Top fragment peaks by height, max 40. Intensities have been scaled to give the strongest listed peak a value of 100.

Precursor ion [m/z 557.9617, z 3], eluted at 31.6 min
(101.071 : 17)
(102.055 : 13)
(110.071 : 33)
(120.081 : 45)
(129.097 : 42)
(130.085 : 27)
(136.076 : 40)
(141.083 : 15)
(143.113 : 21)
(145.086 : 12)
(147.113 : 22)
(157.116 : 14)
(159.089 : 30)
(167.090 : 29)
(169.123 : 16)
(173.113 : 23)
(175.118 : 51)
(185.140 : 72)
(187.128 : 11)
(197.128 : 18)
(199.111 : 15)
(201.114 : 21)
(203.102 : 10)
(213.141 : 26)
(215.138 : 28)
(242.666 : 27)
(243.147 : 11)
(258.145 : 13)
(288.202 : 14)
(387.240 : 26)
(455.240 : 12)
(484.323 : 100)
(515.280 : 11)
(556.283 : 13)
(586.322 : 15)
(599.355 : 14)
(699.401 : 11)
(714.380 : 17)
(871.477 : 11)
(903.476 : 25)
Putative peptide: (cam)-IFHTVTTTDDPVIR
Probability correct: 0.50
Other possibilities: IFH(cam)TVTTTDDPVIR (0.20)
The fragments leave the site open.
Precursor neutral mass: 1670.863 Da
Fragment matches for the first candidate: 110.071 Imm-H; 120.081 Imm-F; 175.118 y1; 242.666 y4++; 288.202 y2; 455.240 b3; 484.323 y4; 556.283 b4; 599.355 y5; 714.380 y6

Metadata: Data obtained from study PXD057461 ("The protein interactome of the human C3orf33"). Sample source (organism): Homo sapiens. Recorded for this sample: strain: U2OS; material: cells; genotype: stable expression of 3xFlag-tagged C3orf33; treatment: anti-Flag affinity purification; medium: DMEM high glucose with 10% FBS; extract: anti-Flag bead eluate (3xFlag peptide competition). Proteins were proteolysed with trypsin. What were the spectra measured on? Q Exactive.